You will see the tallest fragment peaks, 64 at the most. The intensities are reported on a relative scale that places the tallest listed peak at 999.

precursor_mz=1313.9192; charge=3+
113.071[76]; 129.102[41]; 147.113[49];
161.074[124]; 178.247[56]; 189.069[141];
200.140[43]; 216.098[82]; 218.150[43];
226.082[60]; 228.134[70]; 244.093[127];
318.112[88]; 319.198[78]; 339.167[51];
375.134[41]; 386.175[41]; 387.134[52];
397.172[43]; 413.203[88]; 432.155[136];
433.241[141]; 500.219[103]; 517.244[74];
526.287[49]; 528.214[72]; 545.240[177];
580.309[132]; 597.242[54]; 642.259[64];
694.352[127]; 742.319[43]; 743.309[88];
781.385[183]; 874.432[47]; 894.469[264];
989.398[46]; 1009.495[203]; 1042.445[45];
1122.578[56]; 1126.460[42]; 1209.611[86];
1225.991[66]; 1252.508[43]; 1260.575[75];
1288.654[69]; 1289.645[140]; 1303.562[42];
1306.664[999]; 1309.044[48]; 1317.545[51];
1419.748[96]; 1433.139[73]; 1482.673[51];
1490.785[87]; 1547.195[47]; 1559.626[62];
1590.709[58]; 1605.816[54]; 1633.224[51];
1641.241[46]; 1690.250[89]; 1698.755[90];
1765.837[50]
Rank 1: GMENLNTSEVTNMSHMFNHC(cam)DALPSIDLSNFNTAK
Posterior probability: 99%
Alternatives: -
Modifications: carbamidomethylation on C20
Molecular formula: C164H255N47O58S4
Calculated mass: 3938.7332 Da
Error: +0.7 ppm
Explained intensity: 81%
Cleavages seen: 25 of 34
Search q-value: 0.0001
Neutral mass: 3938.736 Da
Residues whose order the peaks leave open: G1-M2, T11-H19
Assignments:
113.071[76] "unassigned"; 129.102[41] "y1-H2O"; 147.113[49] "y1";
161.074[124] "a2"; 178.247[56] "unassigned"; 189.069[141] "b2";
200.140[43] "y2-H2O"; 216.098[82] "int(NT)"; 218.150[43] "y2";
226.082[60] "int(EN-H2O)"; 228.134[70] "int(NL)"; 244.093[127] "int(EN)";
318.112[88] "b3"; 319.198[78] "y3"; 339.167[51] "y6-NH3 2+";
375.134[41] "int(MEN)"; 386.175[41] "unassigned"; 387.134[52] "unassigned";
397.172[43] "unassigned"; 413.203[88] "int(PSID)"; 432.155[136] "b4";
433.241[141] "y4"; 500.219[103] "unassigned"; 517.244[74] "a5";
526.287[49] "int(PSIDL)"; 528.214[72] "b5-NH3"; 545.240[177] "b5";
580.309[132] "y5"; 597.242[54] "unassigned"; 642.259[64] "b6-NH3";
694.352[127] "y6"; 742.319[43] "b7-H2O"; 743.309[88] "b7-NH3";
781.385[183] "y7"; 874.432[47] "unassigned"; 894.469[264] "y8";
989.398[46] "unassigned"; 1009.495[203] "y9"; 1042.445[45] "unassigned";
1122.578[56] "y10"; 1126.460[42] "unassigned"; 1209.611[86] "y11";
1225.991[66] "unassigned"; 1252.508[43] "unassigned"; 1260.575[75] "unassigned";
1288.654[69] "y12-H2O"; 1289.645[140] "y12-NH3"; 1303.562[42] "unassigned";
1306.664[999] "y12"; 1309.044[48] "b23-NH3 2+"; 1317.545[51] "b23 2+";
1419.748[96] "y13"; 1433.139[73] "y25 2+"; 1482.673[51] "y26 2+";
1490.785[87] "y14"; 1547.195[47] "y27 2+"; 1559.626[62] "unassigned";
1590.709[58] "y28 2+"; 1605.816[54] "y15"; 1633.224[51] "unassigned";
1641.241[46] "y29 2+"; 1690.250[89] "unassigned"; 1698.755[90] "unassigned";
1765.837[50] "y16"

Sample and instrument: Taxonomy: Prevotella intermedia ATCC 25611 = DSM 20706. Conditions of this sample: strain: ATCC 25611. Proteins were proteolysed with trypsin. Data acquired on Orbitrap Fusion Lumos.